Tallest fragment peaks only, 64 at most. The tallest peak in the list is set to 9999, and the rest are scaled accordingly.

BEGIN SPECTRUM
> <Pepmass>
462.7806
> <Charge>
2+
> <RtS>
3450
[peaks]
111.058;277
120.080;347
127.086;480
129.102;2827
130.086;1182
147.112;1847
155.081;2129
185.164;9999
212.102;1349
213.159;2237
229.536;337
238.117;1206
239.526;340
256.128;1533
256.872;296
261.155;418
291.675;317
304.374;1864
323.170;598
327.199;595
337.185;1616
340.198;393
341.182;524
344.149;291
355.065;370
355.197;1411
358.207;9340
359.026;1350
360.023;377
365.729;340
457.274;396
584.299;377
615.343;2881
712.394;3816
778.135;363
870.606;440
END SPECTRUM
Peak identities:
147.112: y1 +K
261.155: y2 +N
358.207: y3 +P
457.274: y4 +V
615.343: y6 +GT
712.394: y7 +P
213.159: b2 +IV
129.102: y1-H2O
130.086: y1-NH3
340.198: y3-H2O
341.182: y3-NH3
185.164: a2
127.086: int PG-CO
155.081: int PG
212.102: int PN
238.117: int PGT-H2O
256.128: int PGT
355.197: int VPGT
First choice: IVPGTVPNK (0.99)
Modifications: none | Chemical formula: C42H73N11O12 | Intensity explained: 81% | Bonds covered: 6 of 8 | Protein match: Peridinin-chlorophyll a-binding protein (PCP, A0A2U8YM09) | Observed mass: 923.547 Da | Order taken from the database: I1-V2, G4-T5

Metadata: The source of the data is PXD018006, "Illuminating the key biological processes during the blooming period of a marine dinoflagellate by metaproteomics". Sampled organism(s): Prorocentrum donghaiense. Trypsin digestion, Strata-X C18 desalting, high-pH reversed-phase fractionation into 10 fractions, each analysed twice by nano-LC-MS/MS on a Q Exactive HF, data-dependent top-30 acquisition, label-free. Recorded for this sample: material: cells (field phytoplankton); setting: coastal sea, dinoflagellate bloom area; extract: tryptic peptides, high-pH reversed-phase fraction. The enzyme used for digestion was trypsin. Fragment spectra were generated by HCD and measured on Q Exactive HF.